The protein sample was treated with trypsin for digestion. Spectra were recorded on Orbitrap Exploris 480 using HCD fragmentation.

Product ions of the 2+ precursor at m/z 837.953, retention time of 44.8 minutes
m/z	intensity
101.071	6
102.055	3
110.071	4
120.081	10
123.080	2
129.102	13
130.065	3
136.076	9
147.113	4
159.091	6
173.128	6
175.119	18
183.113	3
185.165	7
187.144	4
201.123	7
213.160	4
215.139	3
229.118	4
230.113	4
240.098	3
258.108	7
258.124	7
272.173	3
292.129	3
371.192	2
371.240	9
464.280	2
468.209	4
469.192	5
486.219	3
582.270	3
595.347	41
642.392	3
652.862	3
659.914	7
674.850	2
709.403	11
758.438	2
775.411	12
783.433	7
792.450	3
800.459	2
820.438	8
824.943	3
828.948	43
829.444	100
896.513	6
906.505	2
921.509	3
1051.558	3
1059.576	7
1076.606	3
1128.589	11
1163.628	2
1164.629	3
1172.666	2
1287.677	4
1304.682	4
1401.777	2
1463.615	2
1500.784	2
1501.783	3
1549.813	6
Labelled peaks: 175.12 y1, 371.24 y3, 800.46 y6, 1076.61 y8, 595.35 y9²⁺, 652.86 y10²⁺, 709.40 y11²⁺, 258.11 b2, 371.19 b3, 486.22 b4, 1500.78 b12, 783.43 y6-NH3, 896.51 y7-NH3, 1059.58 y8-NH3, 1172.67 y9-NH3, 1287.68 y10-NH3, 240.10 b2-H2O, 468.21 b4-H2O, 469.19 b4-NH3, 101.07 a1, 230.11 a2, 828.95 precursor-H2O²⁺, 829.44 precursor-NH3²⁺, 201.12 int(LD-CO), 229.12 int(LD), 102.06 Imm-E, 136.08 Imm-Y, 1501.78 b12 isotope
Sequence: QELDLYIC(cam)LRPVR
Match confidence: 99%
Chemical formula: C74H123N21O21S
Intensity explained: 66%
Order not shown by the fragments: Q1-E2, Y6-I7, C8-R10, P11-V12